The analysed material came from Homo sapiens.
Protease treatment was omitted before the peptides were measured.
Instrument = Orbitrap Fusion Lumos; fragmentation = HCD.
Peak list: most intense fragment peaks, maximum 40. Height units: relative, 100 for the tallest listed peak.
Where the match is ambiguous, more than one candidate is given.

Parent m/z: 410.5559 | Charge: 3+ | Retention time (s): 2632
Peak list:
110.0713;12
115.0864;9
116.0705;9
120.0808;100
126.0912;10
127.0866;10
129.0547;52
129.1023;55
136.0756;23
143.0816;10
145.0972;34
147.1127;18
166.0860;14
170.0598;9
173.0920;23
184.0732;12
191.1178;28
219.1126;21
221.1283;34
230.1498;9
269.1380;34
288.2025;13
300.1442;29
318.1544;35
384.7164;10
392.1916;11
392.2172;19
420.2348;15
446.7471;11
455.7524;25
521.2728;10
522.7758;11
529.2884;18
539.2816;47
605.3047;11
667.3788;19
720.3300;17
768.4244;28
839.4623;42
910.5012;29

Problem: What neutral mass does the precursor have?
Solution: Neutral mass: 1228.646 Da; formula: (m/z − 1.00728) × 3.

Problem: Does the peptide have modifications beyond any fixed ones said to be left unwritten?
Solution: Modifications to report: none.

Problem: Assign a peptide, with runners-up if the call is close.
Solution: ATFAATKFGSTK
Certainty: firm
Next best: none found

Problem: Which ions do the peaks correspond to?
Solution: 147.1127 -> y1 +K; 392.2172 -> y4 +GST; 539.2816 -> y5 +F; 667.3788 -> y6 +K; 768.4244 -> y7 +T; 384.7164 -> y7²⁺; 839.4623 -> y8 +A; 420.2348 -> y8²⁺; 910.5012 -> y9 +A; 455.7524 -> y9²⁺; 529.2884 -> y10²⁺ +F; 173.0920 -> b2 +AT; 129.1023 -> y1-H2O; 230.1498 -> y2-H2O; 116.0705 -> y2-NH3²⁺; 521.2728 -> y5-H2O; 446.7471 -> y9-H2O²⁺; 145.0972 -> a2; 115.0864 -> int(AA-CO); 143.0816 -> int(AA); 191.1178 -> int(FA-CO); 219.1126 -> int(FA); 120.0808 -> immonium F

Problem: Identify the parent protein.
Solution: Protein Tob1 (TOB1, P50616), residues 180 to 191.

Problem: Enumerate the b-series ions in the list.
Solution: b2.